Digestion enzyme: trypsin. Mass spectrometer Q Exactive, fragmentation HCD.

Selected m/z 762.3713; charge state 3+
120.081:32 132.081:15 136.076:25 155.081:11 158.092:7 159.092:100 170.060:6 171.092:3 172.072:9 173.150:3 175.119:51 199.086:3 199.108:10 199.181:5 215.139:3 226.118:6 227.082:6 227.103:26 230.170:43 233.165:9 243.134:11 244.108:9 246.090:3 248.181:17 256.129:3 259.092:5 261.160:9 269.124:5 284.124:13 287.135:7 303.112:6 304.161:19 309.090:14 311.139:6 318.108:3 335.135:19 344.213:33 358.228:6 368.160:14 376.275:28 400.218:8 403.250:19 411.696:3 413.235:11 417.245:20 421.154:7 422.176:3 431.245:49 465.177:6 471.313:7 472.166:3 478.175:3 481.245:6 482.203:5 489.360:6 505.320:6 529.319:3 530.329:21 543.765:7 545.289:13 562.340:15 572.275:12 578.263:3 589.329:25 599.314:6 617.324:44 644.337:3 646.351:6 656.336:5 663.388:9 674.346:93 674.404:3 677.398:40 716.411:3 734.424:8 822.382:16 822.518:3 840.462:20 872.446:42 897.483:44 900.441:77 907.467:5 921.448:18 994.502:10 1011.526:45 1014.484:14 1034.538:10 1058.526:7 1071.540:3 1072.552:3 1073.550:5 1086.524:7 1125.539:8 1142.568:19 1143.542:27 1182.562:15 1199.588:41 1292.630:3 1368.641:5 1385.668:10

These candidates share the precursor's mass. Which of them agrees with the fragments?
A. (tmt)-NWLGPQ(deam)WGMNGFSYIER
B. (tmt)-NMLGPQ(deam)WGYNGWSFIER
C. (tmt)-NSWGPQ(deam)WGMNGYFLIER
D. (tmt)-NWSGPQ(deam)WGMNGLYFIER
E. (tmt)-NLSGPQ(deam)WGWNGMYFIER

Best fit: C

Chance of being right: 0.95
Fragment ions: 120.08 = F immonium; 136.08 = Y immonium; 155.08 = internal GP; 158.09 = y1-NH3; 159.09 = W immonium; 172.07 = internal NG; 175.12 = y1; 199.11 = internal PQ(deam)-CO; 215.14 = internal IE-CO; 227.10 = internal PQ(deam); 230.17 = tag ion; 233.17 = internal FL-CO; 243.13 = internal IE; 244.11 = internal WG; 246.09 = internal MN; 261.16 = internal FL; 284.12 = internal GPQ(deam); 287.14 = y2-NH3; 303.11 = internal GMN; 304.16 = y2; 311.14 = internal YF; 335.14 = internal NGY; 344.21 = b1; 368.16 = internal GYF; 400.22 = y3-NH3; 403.25 = a2; 413.24 = b2-H2O; 417.25 = y3; 431.25 = b2; 481.25 = internal GYFL; 482.20 = internal NGYF; 530.33 = y4; 589.33 = a3; 599.31 = b3-H2O; 617.32 = b3; 646.35 = a4; 656.34 = b4-H2O; 674.35 = b4; 677.40 = y5; 840.46 = y6; 872.45 = a6; 897.48 = y7; 900.44 = b6; 994.50 = y8-NH3; 1011.53 = y8; 1058.53 = a7; 1086.52 = b7; 1125.54 = b8-H2O; 1142.57 = y9; 1143.54 = b8; 1182.56 = y10-NH3; 1199.59 = y10; 1368.64 = y11-NH3; 1385.67 = y11